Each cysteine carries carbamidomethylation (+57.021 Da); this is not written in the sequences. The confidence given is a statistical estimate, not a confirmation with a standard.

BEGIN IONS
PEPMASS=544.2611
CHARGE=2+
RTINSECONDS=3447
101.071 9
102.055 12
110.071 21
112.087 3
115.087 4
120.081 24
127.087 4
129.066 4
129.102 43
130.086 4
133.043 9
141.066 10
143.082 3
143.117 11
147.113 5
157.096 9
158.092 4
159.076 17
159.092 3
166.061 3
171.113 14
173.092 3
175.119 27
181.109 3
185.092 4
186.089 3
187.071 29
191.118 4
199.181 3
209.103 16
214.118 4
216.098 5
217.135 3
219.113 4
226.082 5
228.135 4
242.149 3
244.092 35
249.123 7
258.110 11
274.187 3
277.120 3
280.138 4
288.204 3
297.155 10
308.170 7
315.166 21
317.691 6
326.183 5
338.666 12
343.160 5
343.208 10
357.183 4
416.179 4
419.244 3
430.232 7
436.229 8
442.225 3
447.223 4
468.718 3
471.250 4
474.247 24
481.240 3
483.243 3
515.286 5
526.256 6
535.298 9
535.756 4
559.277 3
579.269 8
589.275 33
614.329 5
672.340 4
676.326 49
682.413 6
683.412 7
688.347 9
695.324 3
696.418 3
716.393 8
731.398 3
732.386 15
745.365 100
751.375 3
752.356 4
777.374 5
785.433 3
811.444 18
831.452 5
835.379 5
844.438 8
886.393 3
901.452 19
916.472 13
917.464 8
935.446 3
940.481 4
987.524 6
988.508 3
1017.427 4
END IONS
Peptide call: GEGVGVDMPAR
Match probability: 99%
PTMs: none | Formula: C44H74N14O16S | Error: -4.7 ppm | Cleavages seen: 8 of 10 | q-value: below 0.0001 | Precursor neutral mass: 1086.508 Da | Order taken from the database: G1-E2, P9-A10
Fragment assignments: {"102.06": "Imm-E", "112.09": "Imm-R-NH3", "158.09": "y1-NH3", "159.08": "a2", "175.12": "y1", "187.07": "b2", "214.12": "internal GVG", "216.10": "a3", "226.08": "b3-H2O", "244.09": "b3", "315.17": "a4", "326.18": "y3-NH3", "343.16": "b4", "343.21": "y3", "442.23": "y9-H2O^2", "474.25": "y4", "481.24": "b6-H2O", "589.28": "y5", "688.35": "y6", "745.37": "y7", "844.44": "y8", "901.45": "y9"}

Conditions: The sample was digested using trypsin. The fragmentation method was HCD, and the measurements were made on Orbitrap Exploris 480.